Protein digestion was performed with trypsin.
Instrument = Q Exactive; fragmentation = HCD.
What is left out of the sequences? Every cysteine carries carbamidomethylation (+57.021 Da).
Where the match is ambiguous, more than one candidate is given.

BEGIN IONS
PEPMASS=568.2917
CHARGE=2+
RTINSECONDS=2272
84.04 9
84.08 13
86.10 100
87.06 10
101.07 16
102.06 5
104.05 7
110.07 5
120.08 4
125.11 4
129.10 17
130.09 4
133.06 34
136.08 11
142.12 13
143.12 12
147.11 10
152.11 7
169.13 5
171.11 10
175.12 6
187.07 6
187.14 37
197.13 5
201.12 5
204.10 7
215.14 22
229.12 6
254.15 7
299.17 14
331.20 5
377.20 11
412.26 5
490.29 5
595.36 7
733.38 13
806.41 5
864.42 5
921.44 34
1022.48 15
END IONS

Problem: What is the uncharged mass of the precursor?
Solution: Neutral mass = 2 × (m/z − 1.00728) = 1134.569 Da.

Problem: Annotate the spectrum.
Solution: y1 +K at 147.11; y3 +TE at 377.20; y4 +I at 490.29; y6 +NE at 733.38; y7 +M at 864.42; y8 +G at 921.44; y9 +T at 1022.48; b2 +LT at 215.14; y1-H2O at 129.10; y1-NH3 at 130.09; b2-H2O at 197.13; b3-H2O at 254.15; a2 at 187.14; imm. E-H2O at 84.04; imm. K-NH3 at 84.08; imm. L/I at 86.10; imm. N at 87.06; imm. E at 102.06; imm. M at 104.05

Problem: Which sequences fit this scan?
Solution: LTGMNEITEK
Estimated probability: 99%

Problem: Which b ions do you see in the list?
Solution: b2.

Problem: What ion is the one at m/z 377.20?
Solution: m/z 377.20 = y3; the last 3 residues (TEK), charge 1+.